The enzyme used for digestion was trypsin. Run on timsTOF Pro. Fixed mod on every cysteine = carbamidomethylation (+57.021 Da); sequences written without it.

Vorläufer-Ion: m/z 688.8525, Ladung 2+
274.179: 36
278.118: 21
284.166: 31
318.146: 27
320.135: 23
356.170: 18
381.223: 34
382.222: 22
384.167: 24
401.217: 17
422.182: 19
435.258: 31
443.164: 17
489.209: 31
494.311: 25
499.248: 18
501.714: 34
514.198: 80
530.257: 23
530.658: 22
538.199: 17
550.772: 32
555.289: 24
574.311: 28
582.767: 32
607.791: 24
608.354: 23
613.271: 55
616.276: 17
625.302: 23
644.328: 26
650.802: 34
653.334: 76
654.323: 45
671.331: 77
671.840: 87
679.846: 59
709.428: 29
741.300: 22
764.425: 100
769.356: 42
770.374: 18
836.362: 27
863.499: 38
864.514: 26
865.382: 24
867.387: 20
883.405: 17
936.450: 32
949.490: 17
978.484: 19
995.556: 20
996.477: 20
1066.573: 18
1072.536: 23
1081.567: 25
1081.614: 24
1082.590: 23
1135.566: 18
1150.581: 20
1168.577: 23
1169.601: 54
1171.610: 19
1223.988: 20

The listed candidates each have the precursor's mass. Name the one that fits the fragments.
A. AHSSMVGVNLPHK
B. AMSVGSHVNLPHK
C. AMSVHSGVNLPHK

Selected: A, AHSSMVGVNLPHK.

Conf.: 99%
Peak assignments: 764.425 y7, 514.198 b5, 653.334 y12(2+), 679.846 prec-H2O(2+), 613.271 b6, 769.356 b8, 863.499 y8, 381.223 y3, 284.166 y2, 318.146 int(SMV), 644.328 y12-H2O(2+), 1081.567 y10, 494.311 y4, 865.382 b9-H2O, 608.354 y5, 278.118 b3-H2O, 996.477 b10, 1150.581 y11-H2O, 978.484 b10-H2O, 883.405 b9, 443.164 int(HSSM)